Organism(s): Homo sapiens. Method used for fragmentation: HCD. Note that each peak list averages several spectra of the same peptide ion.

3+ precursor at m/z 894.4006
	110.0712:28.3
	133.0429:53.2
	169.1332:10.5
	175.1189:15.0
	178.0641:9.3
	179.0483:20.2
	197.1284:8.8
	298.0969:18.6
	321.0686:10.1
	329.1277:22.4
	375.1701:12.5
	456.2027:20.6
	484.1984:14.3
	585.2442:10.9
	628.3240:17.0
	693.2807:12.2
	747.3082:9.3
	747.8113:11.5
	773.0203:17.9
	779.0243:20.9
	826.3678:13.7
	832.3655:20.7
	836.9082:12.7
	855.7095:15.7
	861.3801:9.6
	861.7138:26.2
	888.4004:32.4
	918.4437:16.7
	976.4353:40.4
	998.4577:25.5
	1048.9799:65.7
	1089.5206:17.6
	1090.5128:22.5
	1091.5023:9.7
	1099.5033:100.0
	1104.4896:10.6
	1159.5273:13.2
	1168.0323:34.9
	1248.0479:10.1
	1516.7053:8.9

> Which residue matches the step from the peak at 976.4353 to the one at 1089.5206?
Delta = 113.0853; match: leucine or isoleucine (L/I) (residue mass 113.0841).

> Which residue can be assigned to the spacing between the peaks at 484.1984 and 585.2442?
The gap is 101.0458, which matches threonine (T), residue mass 101.0477.

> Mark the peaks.
y1 +C[Carbamidomethyl] (179.0483), y3 +PV (375.1701), y5 +PR (628.3240), y8 +STC[Carbamidomethyl] (976.4353), y9 +I (1089.5206), y13 (1516.7053), y14++ +R (836.9082), y15++ +Y (918.4437), y16++ +C[Carbamidomethyl] (998.4577), y17++ +T (1048.9799), y18++ +T (1099.5033), y19++ +H (1168.0323), y19+++ (779.0243), y20++ +C[Carbamidomethyl] (1248.0479), y20+++ (832.3655), y21+++ +S (861.3801), b4 (484.1984), b5 +T (585.2442), b12++ (747.3082), y19-NH3++ (1159.5273), b3-H2O (329.1277), a4 (456.2027), prec-H2O+++ (888.4004), int PV-CO (169.1332), int PV (197.1284), int C[Carbamidomethyl]H (298.0969), immonium H (110.0712), immonium C(cam) (133.0429), b12++ M+1 (747.8113), y21+++ M+1 (861.7138), y9 M+1 (1090.5128), y9 M+2 (1091.5023)

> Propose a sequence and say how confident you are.
VSC[Carbamidomethyl]HTTC[Carbamidomethyl]YRPAC[Carbamidomethyl]VISTC[Carbamidomethyl]PRPVC[Carbamidomethyl]
Reliability: 0.99
Also possible: -